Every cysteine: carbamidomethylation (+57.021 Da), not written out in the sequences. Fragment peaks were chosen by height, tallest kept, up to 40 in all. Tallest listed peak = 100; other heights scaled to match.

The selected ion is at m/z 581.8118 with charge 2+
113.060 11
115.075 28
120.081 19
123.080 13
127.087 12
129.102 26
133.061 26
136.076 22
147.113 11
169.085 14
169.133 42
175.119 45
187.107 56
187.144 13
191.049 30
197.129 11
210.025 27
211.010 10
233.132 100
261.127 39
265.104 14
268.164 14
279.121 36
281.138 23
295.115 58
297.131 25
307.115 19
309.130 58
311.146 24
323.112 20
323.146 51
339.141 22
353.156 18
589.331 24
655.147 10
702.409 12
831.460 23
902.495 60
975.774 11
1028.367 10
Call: M(+15.99)IAEILEATR
Confidence in the match: near certain
Chemical formula: C49H87N13O17S; Intensity explained: 30%; Cleavages seen: 5 of 9; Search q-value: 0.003; Order not fixed by the main ion series: M1-I2, L6-T9
Peak labels: 175.12 y1, 197.13 b2-CH4SO, 233.13 a2, 261.13 b2, 268.16 b3-CH4SO, 589.33 y5, 702.41 y6, 831.46 y7, 902.50 y8

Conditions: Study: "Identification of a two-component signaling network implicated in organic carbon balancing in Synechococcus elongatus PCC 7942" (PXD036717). The sample was sourced from Synechococcus elongatus PCC 7942 = FACHB-805. The study looks for two-component signaling proteins in Synechococcus elongatus PCC 7942 that may sense sugar or energy status, using a strain engineered to export sucrose (CscB-SPS). Proximity labeling with APEX2 fused to RpaA, CikB, ManS or NblS mapped the protein interactors of each factor against the parent strain without the fusion. The runs here are combined search outputs for each bait-versus-control comparison. The sample: strain: PCC 7942; material: cells; genotype: sucrose export strain (CscB-SPS); extract: streptavidin-enriched biotinylated proteins; comparison: ManS-APEX2 bait versus parent strain without fusion. Enzyme used for proteolysis: trypsin. MS instrument: Q Exactive. Processing: isotope clusters collapsed and converted to charge 1; other peaks left as measured.